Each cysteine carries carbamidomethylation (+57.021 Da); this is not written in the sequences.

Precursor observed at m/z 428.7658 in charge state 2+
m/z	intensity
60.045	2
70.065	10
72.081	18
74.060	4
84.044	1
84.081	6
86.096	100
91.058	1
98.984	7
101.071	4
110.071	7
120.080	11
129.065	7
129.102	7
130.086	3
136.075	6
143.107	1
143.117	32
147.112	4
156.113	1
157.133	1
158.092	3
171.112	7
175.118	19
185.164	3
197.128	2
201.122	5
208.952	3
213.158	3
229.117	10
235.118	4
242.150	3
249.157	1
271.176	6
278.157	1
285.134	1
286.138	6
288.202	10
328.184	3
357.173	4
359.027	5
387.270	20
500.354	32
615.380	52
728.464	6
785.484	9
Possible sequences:
* AGLDLVIR (confidence 99%)
Elemental formula: C38H69N11O11
Calculated monoisotopic mass: 855.5178 Da
Share of listed intensity explained: 80%
Cleavages seen: 7 of 7
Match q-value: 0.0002
From protein: ABC-type glutathione-S-conjugate transporter (MEDL_3617, A0A8S3PYI9)
Species: Mytilus edulis
Residues whose order the peaks leave open: none
Ions assigned: 72.08 immonium V, 86.10 immonium L/I, 101.07 a2, 129.07 b2, 143.12 internal GL-CO, 158.09 y1-NH3, 171.11 internal GL, 175.12 y1, 185.16 internal LV-CO, 201.12 internal LD-CO, 213.16 internal LV, 229.12 internal LD, 242.15 b3, 271.18 y2-NH3, 286.14 internal GLD, 288.20 y2, 328.18 internal DLV, 357.17 b4, 387.27 y3, 500.35 y4, 615.38 y5, 728.46 y6, 785.48 y7

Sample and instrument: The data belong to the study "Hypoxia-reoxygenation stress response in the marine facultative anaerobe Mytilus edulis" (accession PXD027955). The sample was prepared from Mytilus edulis. Recorded for this sample: material: digestive gland mitochondria; extract: phosphoprotein enrichment; treatment: normoxic control. The enzyme used for digestion was trypsin. These spectra were measured on Q Exactive.